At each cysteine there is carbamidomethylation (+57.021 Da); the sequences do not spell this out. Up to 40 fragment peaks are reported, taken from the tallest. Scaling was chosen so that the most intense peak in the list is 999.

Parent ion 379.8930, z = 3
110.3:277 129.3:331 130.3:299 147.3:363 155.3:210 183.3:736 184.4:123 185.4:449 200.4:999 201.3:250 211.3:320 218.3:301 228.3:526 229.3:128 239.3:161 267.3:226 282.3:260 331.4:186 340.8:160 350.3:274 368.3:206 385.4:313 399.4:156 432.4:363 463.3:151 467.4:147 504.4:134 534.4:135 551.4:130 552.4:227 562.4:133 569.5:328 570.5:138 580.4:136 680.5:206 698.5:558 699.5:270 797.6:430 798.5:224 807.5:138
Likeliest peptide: LNLVEHTLAK
Match confidence: 99%
Also possible: nothing close
PTMs: none | Theoretical neutral mass: 1136.6554 Da | Cleavages seen: 7 of 9 | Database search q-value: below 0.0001 | Protein match: Ribosomal protein S26E (Nmar_0923, A9A2A8) | Location: 42-51 | Organism: Nitrosopumilus maritimus | Residues whose order the peaks leave open: L1-N2, E5-H6
Interpreted peaks: {"147.3": "y1", "200.4": "a2 or y2-H2O", "218.3": "y2", "228.3": "b2", "331.4": "y3", "340.8": "y6-H2O^2", "399.4": "y7^2", "432.4": "y4", "551.4": "b5-H2O or y5-H2O", "552.4": "y5-NH3 or b5-NH3", "569.5": "y5 or b5", "680.5": "y6-H2O", "698.5": "y6", "699.5": "y6+i", "797.6": "y7", "798.5": "y7+i", "807.5": "b7"}

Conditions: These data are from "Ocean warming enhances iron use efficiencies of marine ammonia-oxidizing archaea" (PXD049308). The sample is from Nitrosopumilus maritimus SCM1. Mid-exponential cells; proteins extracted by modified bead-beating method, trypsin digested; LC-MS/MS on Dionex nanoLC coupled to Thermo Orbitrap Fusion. The sample: strain: SCM1; material: whole cells; medium: trace metal clean medium with 1 mM ammonia. The enzyme used for digestion was trypsin. Mass spectrometer used: Orbitrap Fusion. Fragment masses are of low resolution, good to about 0.5 m/z.